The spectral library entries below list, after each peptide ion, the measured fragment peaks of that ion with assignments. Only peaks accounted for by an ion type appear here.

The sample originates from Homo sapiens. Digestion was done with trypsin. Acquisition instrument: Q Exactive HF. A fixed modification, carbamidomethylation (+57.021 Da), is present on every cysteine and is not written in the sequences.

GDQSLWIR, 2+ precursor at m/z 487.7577
112.087; 0.08 (Imm-R-NH3) / 145.061; 0.24 (a2+) / 158.093; 0.13 (y1-NH3+)
159.092; 0.33 (Imm-W) / 173.056; 0.40 (b2+) / 175.120; 1.00 (y1+)
271.178; 0.13 (y2-NH3+) / 288.202; 0.42 (y2+) / 301.117; 0.08 (b3+)
392.727; 0.23 (y6-H2O++) / 457.263; 0.13 (y3-NH3+) / 474.284; 0.78 (y3+)
587.371; 0.45 (y4+) / 674.402; 0.93 (y5+) / 785.432; 0.32 (y6-NH3+)
802.463; 0.25 (y6+)
Confidence: near certain